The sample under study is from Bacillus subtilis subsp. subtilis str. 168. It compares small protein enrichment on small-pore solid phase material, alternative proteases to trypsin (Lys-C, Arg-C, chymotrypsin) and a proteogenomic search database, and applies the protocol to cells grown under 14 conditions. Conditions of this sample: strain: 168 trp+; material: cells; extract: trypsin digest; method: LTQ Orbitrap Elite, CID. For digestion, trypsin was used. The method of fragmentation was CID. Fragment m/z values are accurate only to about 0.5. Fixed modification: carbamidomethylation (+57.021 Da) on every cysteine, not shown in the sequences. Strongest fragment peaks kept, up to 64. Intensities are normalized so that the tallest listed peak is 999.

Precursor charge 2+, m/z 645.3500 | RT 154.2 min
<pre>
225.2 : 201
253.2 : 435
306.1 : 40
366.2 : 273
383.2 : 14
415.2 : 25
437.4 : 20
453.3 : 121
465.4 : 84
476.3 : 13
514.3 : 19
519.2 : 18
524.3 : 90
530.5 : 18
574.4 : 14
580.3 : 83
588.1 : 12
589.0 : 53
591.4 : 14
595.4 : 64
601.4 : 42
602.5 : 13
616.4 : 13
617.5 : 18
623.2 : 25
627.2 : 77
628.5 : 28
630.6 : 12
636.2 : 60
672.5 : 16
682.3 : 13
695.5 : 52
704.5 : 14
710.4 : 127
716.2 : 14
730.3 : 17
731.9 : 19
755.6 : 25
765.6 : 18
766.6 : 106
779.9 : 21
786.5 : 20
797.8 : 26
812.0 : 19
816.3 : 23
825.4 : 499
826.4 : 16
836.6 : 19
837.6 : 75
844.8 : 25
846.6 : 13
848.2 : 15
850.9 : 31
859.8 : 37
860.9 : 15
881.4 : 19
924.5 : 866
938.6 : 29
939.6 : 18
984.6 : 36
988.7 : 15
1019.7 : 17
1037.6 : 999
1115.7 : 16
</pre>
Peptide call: [Delta:H(2)C(2)]-ILIVDDAAFMR 0.70
Interpreted peaks:
a_2: 225.2
b_2: 253.2
y_2: 306.1
b_3: 366.2
a_4: 437.4
y_3: 453.3
b_4: 465.4
y_4: 524.3
b_5: 580.3
y_5: 595.4
b_6: 695.5
y_6: 710.4
b_7: 766.6
y_7: 825.4
y_7 isotope: 826.4
b_8: 837.6
y_8: 924.5
b_9: 984.6
y_9: 1037.6